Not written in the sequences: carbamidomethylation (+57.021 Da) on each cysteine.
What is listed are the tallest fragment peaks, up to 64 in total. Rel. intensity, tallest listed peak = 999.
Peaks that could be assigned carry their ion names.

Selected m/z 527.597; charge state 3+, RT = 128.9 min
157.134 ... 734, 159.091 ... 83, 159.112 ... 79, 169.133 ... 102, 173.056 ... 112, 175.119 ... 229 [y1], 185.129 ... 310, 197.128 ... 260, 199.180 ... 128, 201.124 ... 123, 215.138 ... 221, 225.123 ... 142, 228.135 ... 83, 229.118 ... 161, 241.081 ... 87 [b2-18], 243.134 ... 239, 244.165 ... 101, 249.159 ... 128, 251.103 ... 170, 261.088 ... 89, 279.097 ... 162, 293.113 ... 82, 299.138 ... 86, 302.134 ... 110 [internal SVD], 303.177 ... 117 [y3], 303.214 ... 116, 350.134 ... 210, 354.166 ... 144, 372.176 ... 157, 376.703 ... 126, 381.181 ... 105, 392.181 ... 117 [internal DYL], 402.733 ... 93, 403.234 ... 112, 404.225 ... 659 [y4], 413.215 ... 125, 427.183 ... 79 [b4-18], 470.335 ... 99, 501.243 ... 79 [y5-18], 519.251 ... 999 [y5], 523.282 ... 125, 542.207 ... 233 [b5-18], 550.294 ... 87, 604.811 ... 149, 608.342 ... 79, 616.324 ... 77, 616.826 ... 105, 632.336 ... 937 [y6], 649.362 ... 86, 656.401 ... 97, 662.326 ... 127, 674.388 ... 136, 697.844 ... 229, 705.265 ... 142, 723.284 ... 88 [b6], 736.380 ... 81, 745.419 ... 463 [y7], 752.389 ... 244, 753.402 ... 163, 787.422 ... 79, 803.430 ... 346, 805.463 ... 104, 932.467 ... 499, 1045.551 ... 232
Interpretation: EESVDYLLLDTAGR - confident
Mods: none
Calculated mass: 1579.7730 Da
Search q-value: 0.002
Source protein: Signal recognition particle protein (ffh, O67615)
Neutral mass: 1579.769 Da
Order taken from the database: E1-Y6, A12-G13

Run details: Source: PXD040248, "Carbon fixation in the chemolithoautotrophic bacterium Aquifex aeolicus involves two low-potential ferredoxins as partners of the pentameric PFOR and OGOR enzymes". The sample derives from Aquifex aeolicus. Recorded for this sample: strain: VF5; material: cells; medium: SME mineral medium with thiosulfate under H2/CO2; time: late exponential phase; extract: total protein extract (5% SDS), S-Trap digestion. The protein sample was treated with trypsin for digestion. The instrument was Q Exactive, and the fragmentation method was HCD.